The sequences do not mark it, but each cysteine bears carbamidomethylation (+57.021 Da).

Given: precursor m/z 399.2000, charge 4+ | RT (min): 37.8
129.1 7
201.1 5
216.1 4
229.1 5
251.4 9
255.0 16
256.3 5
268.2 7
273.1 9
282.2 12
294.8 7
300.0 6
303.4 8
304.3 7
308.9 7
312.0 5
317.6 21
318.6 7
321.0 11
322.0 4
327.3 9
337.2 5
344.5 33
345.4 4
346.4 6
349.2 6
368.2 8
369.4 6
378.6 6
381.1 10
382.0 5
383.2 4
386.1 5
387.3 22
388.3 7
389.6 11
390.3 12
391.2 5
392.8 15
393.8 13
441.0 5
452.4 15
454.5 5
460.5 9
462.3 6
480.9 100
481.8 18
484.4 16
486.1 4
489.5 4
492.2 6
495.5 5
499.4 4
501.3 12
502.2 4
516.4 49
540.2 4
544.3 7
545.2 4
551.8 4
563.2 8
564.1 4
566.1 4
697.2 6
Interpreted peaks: y6++ (452.4); y7++ (480.9); y7+++ (321.0); y8++ (516.4); y8+++ (344.5); y9++ (551.8); y11+++ (460.5); b2+ (216.1); b4+ (492.2); b5+ (563.2); b5++ (282.2); b6++ (317.6); b5+ 13C (564.1)
Leading candidate: SKFEAAGIWYEHR
Reliability: 0.98
Chemical formula: C74H104N20O20
Theoretical neutral mass: 1592.7736 Da
Mass error: -1.7 ppm
Matched intensity: 42%

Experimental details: Proteins were digested with trypsin. Tandem mass spectra were obtained by CID. Fragment masses are of low resolution, good to about 0.5 m/z.